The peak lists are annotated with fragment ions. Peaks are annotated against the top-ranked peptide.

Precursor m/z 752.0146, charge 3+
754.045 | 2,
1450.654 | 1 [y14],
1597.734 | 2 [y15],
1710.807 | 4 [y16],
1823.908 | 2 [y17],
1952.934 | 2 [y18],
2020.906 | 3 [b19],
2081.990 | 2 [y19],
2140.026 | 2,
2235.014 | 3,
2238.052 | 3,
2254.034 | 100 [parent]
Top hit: DGEEILFHHEGGVDVGDVDSK
Assignment confidence: 0.90
Competing matches: -
Mods: none
Theoretical neutral mass: 2253.0186 Da
Precursor mass error: +1.5 ppm
Matched intensity: 93%
Bond coverage: 7 of 20
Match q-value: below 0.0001
Observed mass: 2253.022 Da

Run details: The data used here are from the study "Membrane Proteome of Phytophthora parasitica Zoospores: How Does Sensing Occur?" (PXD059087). The sample was prepared from Phytophthora nicotianae. Experimental condition: material: zoospore flagella membrane fraction; time: zoospore stage; medium: V8 liquid medium, then 2% water agar for 7 days, zoospores released in water; extract: membrane-enriched (Mem-PER), SDS-PAGE gel band in-gel tryptic digest. Protease for the digest: trypsin. The instrument in this experiment was timsTOF Pro.